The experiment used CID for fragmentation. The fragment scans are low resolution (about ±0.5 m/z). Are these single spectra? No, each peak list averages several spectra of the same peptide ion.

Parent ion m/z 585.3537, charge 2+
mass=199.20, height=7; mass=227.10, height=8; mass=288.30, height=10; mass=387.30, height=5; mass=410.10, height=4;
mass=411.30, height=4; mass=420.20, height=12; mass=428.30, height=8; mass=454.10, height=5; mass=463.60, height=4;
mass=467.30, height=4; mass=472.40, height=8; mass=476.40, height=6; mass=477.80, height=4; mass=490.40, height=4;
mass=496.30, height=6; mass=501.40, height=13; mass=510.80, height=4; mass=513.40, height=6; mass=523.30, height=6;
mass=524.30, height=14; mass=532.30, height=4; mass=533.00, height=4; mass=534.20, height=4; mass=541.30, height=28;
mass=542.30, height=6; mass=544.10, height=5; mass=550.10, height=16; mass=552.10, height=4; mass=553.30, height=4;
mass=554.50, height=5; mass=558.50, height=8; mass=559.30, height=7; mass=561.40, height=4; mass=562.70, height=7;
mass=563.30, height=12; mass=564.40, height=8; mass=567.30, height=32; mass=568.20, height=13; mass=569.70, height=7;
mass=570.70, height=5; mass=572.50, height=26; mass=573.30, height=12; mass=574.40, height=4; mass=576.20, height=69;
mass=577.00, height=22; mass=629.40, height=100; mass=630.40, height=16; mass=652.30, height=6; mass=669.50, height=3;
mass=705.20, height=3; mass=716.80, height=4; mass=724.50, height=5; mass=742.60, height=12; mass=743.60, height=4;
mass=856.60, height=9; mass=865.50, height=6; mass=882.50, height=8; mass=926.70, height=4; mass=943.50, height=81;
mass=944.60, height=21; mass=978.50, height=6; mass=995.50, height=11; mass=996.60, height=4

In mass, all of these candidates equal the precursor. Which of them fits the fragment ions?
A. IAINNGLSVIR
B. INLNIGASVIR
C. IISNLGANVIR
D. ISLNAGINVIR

Candidate C. Matched b and y ions by option: 4 for A, 5 for B, 15 for C and 9 for D.

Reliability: almost certain, 99%
What each peak is: y2 (288.30) | y3 (387.30) | y4 (501.40) | y5 (572.50) | y6 (629.40) | y7 (742.60) | y8 (856.60) | y9 (943.50) | y9(2+) (472.40) | b2 (227.10) | b4 (428.30) | b5 (541.30) | b7 (669.50) | b9 (882.50) | b10 (995.50) | b4-NH3 (411.30) | b5-H2O (523.30) | b5-NH3 (524.30) | b9-NH3 (865.50) | a2 (199.20) | a5 (513.40) | prec-H2O(2+) (576.20) | b5 M+1 (542.30) | y6 M+1 (630.40) | y7 M+1 (743.60) | y9 M+1 (944.60) | b10 M+1 (996.60)